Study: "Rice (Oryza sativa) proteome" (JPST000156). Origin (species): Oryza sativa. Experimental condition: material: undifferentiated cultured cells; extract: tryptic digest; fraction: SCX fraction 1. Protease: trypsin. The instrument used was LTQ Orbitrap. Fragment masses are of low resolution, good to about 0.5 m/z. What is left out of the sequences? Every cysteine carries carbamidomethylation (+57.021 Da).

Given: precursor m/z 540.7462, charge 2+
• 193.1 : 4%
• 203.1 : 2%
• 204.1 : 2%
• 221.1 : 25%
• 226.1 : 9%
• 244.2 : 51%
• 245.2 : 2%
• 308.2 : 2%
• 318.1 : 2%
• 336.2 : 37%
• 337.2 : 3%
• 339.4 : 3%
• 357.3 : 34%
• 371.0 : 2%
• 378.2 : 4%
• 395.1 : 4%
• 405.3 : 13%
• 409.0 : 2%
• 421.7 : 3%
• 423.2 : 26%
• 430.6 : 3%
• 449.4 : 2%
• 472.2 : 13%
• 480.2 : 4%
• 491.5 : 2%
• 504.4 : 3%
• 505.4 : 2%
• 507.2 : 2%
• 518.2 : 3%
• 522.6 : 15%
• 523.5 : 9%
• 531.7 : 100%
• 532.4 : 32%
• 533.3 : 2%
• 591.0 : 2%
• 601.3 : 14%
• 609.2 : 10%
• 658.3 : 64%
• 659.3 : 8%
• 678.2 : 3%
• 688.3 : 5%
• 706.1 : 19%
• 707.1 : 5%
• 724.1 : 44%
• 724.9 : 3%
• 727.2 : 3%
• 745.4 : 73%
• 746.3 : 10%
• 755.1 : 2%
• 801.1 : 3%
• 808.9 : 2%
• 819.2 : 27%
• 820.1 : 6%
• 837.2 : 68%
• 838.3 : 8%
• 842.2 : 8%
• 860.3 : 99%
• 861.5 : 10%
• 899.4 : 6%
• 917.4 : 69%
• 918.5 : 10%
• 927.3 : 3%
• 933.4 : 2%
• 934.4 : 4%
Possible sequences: {"YGDSGEDLPK": 0.99}
Elemental formula: C46H69N11O19 | Monoisotopic mass: 1079.4771 Da | Intensity explained: 87% | Cleavages seen: 9 of 9 | Residues whose order the peaks leave open: none
Explained peaks: 193.1 a2+, 203.1 b2-H2O+, 221.1 b2+, 226.1 y2-H2O+, 244.2 y2+, 308.2 a3+, 318.1 b3-H2O+, 336.2 b3+, 357.3 y3+, 395.1 a4+, 405.3 b4-H2O+, 423.2 b4+, 472.2 y4+, 480.2 b5+, 531.7 p-H2O++, 601.3 y5+, 609.2 b6+, 658.3 y6+, 659.3 y6+ M+1, 706.1 b7-H2O+, 707.1 b7-H2O+ M+1, 724.1 b7+, 745.4 y7+, 746.3 y7+ M+1, 819.2 b8-H2O+, 820.1 b8-H2O+ M+1, 837.2 b8+, 838.3 b8+ M+1, 860.3 y8+, 861.5 y8+ M+1, 899.4 y9-H2O+, 917.4 y9+, 918.5 y9+ M+1, 934.4 b9+